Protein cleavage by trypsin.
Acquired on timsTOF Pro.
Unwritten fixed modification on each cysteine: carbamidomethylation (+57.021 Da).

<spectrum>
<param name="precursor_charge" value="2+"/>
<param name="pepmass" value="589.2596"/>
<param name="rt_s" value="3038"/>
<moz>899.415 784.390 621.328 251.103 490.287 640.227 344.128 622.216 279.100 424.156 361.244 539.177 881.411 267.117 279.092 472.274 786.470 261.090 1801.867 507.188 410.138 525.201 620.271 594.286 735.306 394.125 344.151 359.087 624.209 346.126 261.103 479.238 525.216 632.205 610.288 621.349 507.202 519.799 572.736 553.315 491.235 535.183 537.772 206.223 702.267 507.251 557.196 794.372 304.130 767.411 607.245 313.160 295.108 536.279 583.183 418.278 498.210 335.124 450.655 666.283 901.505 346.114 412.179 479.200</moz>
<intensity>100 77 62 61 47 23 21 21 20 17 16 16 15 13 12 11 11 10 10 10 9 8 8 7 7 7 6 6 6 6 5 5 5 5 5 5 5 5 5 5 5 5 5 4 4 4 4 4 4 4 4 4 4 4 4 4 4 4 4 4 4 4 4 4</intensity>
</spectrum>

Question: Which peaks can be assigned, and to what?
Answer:
  899.415 y7
  784.390 y6
  621.328 y5
  251.103 a2
  490.287 y4
  279.100 b2
  424.156 int. YME
  361.244 y3
  539.177 b4-H2O
  881.411 y7-H2O
  267.117 int. YM-CO
  472.274 y4-H2O
  261.090 b2-H2O
  410.138 int. DYM
  525.201 int. YMET
  394.125 b3
  295.108 int. YM

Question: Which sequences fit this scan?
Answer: DYDYMETIK (prob. 99%)